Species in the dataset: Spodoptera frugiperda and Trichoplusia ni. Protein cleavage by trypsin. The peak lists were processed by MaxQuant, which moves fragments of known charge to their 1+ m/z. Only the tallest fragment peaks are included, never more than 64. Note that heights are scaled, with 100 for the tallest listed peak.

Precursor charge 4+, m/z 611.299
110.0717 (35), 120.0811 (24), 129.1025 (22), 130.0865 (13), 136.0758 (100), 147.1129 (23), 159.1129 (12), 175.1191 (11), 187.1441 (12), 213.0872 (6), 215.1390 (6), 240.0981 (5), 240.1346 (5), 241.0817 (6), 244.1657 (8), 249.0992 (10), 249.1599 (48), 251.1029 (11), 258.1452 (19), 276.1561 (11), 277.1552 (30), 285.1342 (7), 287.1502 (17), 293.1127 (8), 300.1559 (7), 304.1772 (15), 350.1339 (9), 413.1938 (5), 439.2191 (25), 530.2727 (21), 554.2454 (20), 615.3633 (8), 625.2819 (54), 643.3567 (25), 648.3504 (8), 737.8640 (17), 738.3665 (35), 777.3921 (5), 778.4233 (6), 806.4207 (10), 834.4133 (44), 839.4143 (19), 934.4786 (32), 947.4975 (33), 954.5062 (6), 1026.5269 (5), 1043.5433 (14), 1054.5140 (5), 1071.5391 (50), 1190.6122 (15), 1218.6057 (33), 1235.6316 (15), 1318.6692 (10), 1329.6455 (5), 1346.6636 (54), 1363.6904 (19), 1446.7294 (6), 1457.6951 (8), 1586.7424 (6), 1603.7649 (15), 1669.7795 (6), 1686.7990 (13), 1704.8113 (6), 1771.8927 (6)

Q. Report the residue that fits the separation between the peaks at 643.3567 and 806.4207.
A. The separation is 163.0640, consistent with tyrosine (Y) at residue mass 163.0633.

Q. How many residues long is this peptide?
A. Length: 19 residues.

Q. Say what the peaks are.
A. 147.1129 (y1), 276.1561 (y2), 439.2191 (y3), 554.2454 (y4), 625.2819 (y5), 738.3665 (y6), 839.4143 (y7), 304.1772 (b2), 530.2727 (b4), 643.3567 (b5), 806.4207 (b6), 934.4786 (b7), 1071.5391 (b8), 1218.6057 (b9), 1346.6636 (b10), 737.8640 (b11²⁺), 1603.7649 (b12), 1704.8113 (b13), 129.1025 (y1-H2O), 130.0865 (y1-NH3), 258.1452 (y2-H2O), 287.1502 (b2-NH3), 1054.5140 (b8-NH3), 1329.6455 (b10-NH3), 1457.6951 (b11-NH3), 1586.7424 (b12-NH3), 1686.7990 (b13-H2O), 615.3633 (a5), 778.4233 (a6), 1043.5433 (a8), 1190.6122 (a9), 1318.6692 (a10), 187.1441 (internal-TI-CO), 215.1390 (internal-TI), 249.1599 (internal-LY-CO), 277.1552 (internal-LY), 285.1342 (internal-HF), 293.1127 (internal-YE), 300.1559 (internal-IAD), 350.1339 (internal-ADY), 413.1938 (internal-QHF), 110.0717 (H immonium), 120.0811 (F immonium), 136.0758 (Y immonium)

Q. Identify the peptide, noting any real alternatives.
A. FRPELYQHFQQETIADYEK (99%)

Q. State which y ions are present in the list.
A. y1, y2, y3, y4, y5, y6 and y7.